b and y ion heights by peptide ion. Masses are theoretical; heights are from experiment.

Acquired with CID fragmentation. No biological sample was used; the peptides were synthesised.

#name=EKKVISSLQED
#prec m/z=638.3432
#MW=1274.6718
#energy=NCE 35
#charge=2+
m/z, I, ion
258.1448, 57, b2
263.0874, 86, y2
386.2398, 29, b3
391.1460, 171, y3
485.3082, 171, b4
504.2300, 143, y4
507.3031, 143, b9(2+)
509.7744, 86, y9(2+)
571.8244, 1000, b10(2+)
573.8219, 457, y10(2+)
591.2620, 286, y5
598.3923, 457, b5
678.2941, 457, y6
685.4243, 143, b6
772.4564, 86, b7
791.3781, 229, y7
885.5404, 200, b8
890.4465, 86, y8
1013.5990, 286, b9
1018.5415, 143, y9

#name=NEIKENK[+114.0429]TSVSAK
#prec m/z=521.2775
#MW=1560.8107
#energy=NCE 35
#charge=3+
m/z, I, ion
244.0928, 90, b2
305.1819, 30, y3
357.1768, 60, b3
404.2504, 30, y4
417.7376, 20, y7(2+)
474.7591, 40, y8(2+)
485.7513, 70, b7(2+)
491.2824, 120, y5
536.2751, 10, b8(2+)
539.2804, 20, y9(2+)
592.3301, 150, y6
603.3279, 280, y10(2+)
614.3144, 20, b5
629.3253, 10, b10(2+)
659.8699, 1000, y11(2+)
708.3599, 20, b12(2+)
724.3912, 60, y12(2+)
728.3574, 20, b6

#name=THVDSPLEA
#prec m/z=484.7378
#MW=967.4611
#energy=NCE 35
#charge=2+
m/z, I, ion
219.0975, 70, y2
319.1506, 120, b6(2+)
375.6927, 230, b7(2+)
429.2344, 70, y4
440.2140, 1000, b8(2+)
453.2092, 40, b4
516.2664, 10, y5
540.2413, 100, b5
637.2940, 50, b6
750.3781, 390, b7
879.4207, 60, b8

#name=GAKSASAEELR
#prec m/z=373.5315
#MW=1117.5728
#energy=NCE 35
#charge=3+
m/z, I, ion
129.0659, 180, b2
175.1190, 280, y1
209.1264, 50, y3(2+)
251.6346, 110, b6(2+)
257.1608, 30, b3
273.6477, 380, y4(2+)
287.1532, 410, b7(2+)
288.2030, 370, y2
309.1663, 410, y5(2+)
344.1928, 110, b4
351.6745, 700, b8(2+)
352.6823, 160, y6(2+)
388.2009, 20, y7(2+)
415.2299, 150, b5
416.1958, 260, b9(2+)
417.2456, 1000, y3
431.7169, 30, y8(2+)
472.7378, 100, b10(2+)
495.7644, 300, y9(2+)
502.2620, 360, b6
531.2829, 30, y10(2+)
546.2882, 730, y4
573.2991, 320, b7
617.3253, 90, y5
702.3417, 50, b8
704.3574, 10, y6

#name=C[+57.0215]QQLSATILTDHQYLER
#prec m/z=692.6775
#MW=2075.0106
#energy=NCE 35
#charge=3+
m/z, I, ion
289.0965, 140, b2
304.1616, 20, y2
417.1551, 150, b3
423.2169, 140, y6(2+)
480.7303, 30, y7(2+)
530.2391, 90, b4
531.2542, 80, y8(2+)
580.3090, 60, y4
587.7962, 90, y9(2+)
617.2712, 30, b5
644.3383, 80, y10(2+)
708.3675, 60, y5
730.3806, 220, y12(2+)
748.8618, 20, b13(2+)
773.8966, 940, y13(2+)
789.3560, 10, b7
830.4387, 680, y14(2+)
845.4265, 60, y6
886.9354, 120, b15(2+)
894.4680, 1000, y15(2+)
902.4400, 20, b8
951.4567, 50, b16(2+)
958.4973, 40, y16(2+)
960.4534, 50, y7
1061.5011, 90, y8
1174.5851, 40, y9
1287.6692, 10, y10

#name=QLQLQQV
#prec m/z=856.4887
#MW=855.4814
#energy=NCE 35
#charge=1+
m/z, I, ion
242.1499, 22, b2
246.1448, 22, y2
370.2085, 378, b3
374.2034, 133, y3
483.2926, 256, b4
487.2875, 156, y4
611.3511, 855, b5
615.3461, 311, y5
728.4301, 33, y6
739.4097, 1000, b6

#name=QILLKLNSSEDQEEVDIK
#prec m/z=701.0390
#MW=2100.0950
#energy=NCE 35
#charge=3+
m/z, I, ion
242.1499, 50, b2
260.1969, 213, y2
355.2340, 25, b3
375.2238, 175, y3
412.2737, 12, b7(2+)
430.7216, 12, y7(2+)
455.7896, 25, b8(2+)
468.3181, 38, b4
474.2922, 125, y4
488.2351, 62, y8(2+)
499.3057, 25, b9(2+)
552.7564, 38, y9(2+)
563.8270, 62, b10(2+)
596.4130, 112, b5
603.3348, 262, y5
621.3405, 88, b11(2+)
639.7885, 75, y11(2+)
685.3698, 88, b12(2+)
709.4971, 12, b6
732.3774, 275, y6
749.8910, 25, b13(2+)
753.3519, 38, y13(2+)
814.4123, 75, b14(2+)
817.3994, 137, y14(2+)
823.5400, 38, b7
860.4360, 162, y7
863.9465, 62, b15(2+)
873.9415, 125, y15(2+)
910.5720, 25, b8
921.4600, 213, b16(2+)
930.4835, 1000, y16(2+)
975.4630, 225, y8
978.0020, 75, b17(2+)
987.0255, 25, y17(2+)
997.6041, 12, b9
1104.5055, 100, y9
1126.6466, 25, b10
1191.5376, 25, y10
1278.5696, 25, y11